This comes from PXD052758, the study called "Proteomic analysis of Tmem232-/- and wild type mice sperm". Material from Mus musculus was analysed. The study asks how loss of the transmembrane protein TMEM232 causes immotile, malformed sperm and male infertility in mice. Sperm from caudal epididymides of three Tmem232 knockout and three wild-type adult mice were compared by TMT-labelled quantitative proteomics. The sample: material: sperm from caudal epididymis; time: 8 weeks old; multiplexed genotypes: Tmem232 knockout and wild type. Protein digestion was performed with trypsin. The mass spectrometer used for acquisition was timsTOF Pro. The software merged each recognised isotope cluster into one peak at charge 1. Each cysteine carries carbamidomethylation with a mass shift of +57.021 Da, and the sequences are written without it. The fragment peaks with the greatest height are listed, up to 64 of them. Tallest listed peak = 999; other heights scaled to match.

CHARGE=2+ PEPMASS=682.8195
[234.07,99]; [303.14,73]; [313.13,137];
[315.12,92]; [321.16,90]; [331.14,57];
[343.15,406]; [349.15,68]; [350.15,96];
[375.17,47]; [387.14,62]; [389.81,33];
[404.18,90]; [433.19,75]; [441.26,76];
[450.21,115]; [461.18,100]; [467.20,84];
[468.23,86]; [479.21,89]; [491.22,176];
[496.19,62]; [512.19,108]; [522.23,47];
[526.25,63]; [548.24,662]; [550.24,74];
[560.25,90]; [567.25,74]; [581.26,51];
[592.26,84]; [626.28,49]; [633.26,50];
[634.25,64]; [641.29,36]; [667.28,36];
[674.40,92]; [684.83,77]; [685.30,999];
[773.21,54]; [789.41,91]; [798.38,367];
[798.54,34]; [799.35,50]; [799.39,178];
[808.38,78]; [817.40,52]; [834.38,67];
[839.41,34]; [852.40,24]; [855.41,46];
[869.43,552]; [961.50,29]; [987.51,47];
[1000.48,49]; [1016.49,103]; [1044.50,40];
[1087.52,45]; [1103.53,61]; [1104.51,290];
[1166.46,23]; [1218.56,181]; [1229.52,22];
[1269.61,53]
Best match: FNSFAIHGSNDR, probability 0.99
PTMs: none | Formula: C59H85N19O19 | Calculated monoisotopic mass: 1363.6269 Da | Bond coverage: 8 of 11 | Protein match: UPF0462 protein C4orf33 homolog (D3Ertd751e, Q8BGN2) | Observed mass: 1363.624 Da
Fragment assignments:
a3 321.16
b3-H2O 331.14
y6^2 343.15
b3 349.15
y3 404.18
y4 491.22
y5 548.24
b5 567.25
y6-H2O 667.28
y6 685.30
y7 798.38
b7-H2O 799.39
b7 817.40
y8-NH3 852.40
y8 869.43
y9 1016.49
y10 1103.53